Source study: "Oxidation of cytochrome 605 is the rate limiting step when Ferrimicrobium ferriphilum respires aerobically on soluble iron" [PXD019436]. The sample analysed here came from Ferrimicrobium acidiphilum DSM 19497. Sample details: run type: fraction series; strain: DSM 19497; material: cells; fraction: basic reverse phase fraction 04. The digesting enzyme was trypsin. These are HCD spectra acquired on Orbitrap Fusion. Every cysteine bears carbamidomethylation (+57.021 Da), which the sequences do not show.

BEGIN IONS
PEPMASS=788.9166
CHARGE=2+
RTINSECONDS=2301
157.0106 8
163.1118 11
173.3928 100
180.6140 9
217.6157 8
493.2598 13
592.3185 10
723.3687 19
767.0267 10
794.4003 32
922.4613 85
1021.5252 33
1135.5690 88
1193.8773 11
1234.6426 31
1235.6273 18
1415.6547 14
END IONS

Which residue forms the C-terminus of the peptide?
R = arginine.

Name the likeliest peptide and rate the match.
LGTAVNVQAMVFGNR [0.99]

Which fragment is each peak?
493.2598 y(4) | 592.3185 y(5) | 723.3687 y(6) | 794.4003 y(7) | 922.4613 y(8) | 1021.5252 y(9) | 1135.5690 y(10) | 1234.6426 y(11)

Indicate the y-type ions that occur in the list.
y4, y5, y6, y7, y8, y9, y10 and y11.

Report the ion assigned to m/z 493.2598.
At m/z 493.2598 the ion is y(4), which denotes the last 4 residues (FGNR), charge 1+.